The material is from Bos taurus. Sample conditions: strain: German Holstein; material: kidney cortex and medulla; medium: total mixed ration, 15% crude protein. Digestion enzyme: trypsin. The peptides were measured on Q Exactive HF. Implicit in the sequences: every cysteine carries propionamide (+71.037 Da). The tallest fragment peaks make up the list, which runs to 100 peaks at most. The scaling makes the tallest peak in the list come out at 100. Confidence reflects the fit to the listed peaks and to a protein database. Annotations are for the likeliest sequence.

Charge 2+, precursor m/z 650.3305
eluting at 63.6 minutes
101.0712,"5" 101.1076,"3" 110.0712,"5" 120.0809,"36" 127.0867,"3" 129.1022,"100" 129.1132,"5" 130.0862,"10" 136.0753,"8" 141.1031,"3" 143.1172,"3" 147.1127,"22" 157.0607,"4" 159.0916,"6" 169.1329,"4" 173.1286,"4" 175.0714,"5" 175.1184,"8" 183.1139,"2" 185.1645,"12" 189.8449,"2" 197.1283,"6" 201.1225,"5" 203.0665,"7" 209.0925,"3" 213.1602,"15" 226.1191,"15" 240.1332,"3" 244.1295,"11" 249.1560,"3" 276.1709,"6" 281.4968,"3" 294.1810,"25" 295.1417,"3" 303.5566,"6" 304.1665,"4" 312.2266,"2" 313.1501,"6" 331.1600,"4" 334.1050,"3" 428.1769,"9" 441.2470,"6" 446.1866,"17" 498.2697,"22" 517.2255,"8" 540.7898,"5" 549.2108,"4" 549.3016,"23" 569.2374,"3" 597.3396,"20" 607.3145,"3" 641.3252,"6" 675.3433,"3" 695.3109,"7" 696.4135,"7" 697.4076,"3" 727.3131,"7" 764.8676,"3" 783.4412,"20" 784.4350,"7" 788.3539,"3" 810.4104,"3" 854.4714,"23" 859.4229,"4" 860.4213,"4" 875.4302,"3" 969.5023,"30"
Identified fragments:
y1 +K	147.1127
y2 +F	294.1810
y3 +F	441.2470
y4 +G	498.2697
y5 +V	597.3396
y6 +V	696.4135
y7 +S	783.4412
y8 +A	854.4714
y9 +D	969.5023
y10^2+ +K	549.3016
b2 +SD	203.0665
b3 +K	331.1600
b4 +D	446.1866
b5 +A	517.2255
b9	859.4229
y1-H2O	129.1022
y1-NH3	130.0862
y2-H2O	276.1709
y10-NH3^2+	540.7898
b3-H2O	313.1501
b4-H2O	428.1769
a2	175.0714
precursor-H2O^2+	641.3252
int(DK)	244.1295
int(FF)	295.1417
int(VGF)	304.1665
imm(K)	101.1076
imm(F)	120.0809
b9 isotope	860.4213
Putative IDs:
1. SDKDASVVGFFK: very high, 99%
Modified residues: none
Theoretical neutral mass: 1298.6507 Da
Mass error: -3.2 ppm
Matched intensity: 70%
Protein: Protein disulfide-isomerase A3 (PDIA3, P38657)
Species: Bos taurus
Termini: one end was not made by the enzyme
Order taken from the database: S1-D2